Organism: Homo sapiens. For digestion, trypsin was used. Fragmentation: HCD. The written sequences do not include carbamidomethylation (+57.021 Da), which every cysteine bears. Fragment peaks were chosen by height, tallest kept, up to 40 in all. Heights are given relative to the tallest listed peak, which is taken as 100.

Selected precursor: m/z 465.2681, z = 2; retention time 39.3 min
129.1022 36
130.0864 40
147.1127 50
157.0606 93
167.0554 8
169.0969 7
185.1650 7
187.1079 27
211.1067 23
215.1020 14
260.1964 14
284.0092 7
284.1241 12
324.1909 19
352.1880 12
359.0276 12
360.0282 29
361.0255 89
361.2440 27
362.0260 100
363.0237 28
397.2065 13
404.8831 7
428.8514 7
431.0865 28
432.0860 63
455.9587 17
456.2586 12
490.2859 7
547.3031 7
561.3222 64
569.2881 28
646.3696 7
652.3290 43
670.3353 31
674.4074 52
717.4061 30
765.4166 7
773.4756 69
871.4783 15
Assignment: (ac)-NVIAETIK (prob. 99%)
Modifications: acetylation on the N-terminus; Monoisotopic mass: 928.5229 Da; Error: -1.4 ppm; Share of listed intensity explained: 50%; Bond coverage: 7 of 7; Source protein: Bcl-2-like protein 15 (BCL2L15, Q5TBC7); Precursor neutral mass: 928.522 Da; Stretches of unproven order: none
Peak annotations: 129.1022 [y1-18]; 130.0864 [y1-17]; 147.1127 [y1]; 157.0606 [b1]; 260.1964 [y2]; 352.1880 [b3-17]; 361.2440 [y3]; 456.2586 [parent-18(2+)]; 490.2859 [y4]; 561.3222 [y5]; 569.2881 [b5]; 652.3290 [b6-18]; 670.3353 [b6]; 674.4074 [y6]; 765.4166 [b7-18]; 773.4756 [y7]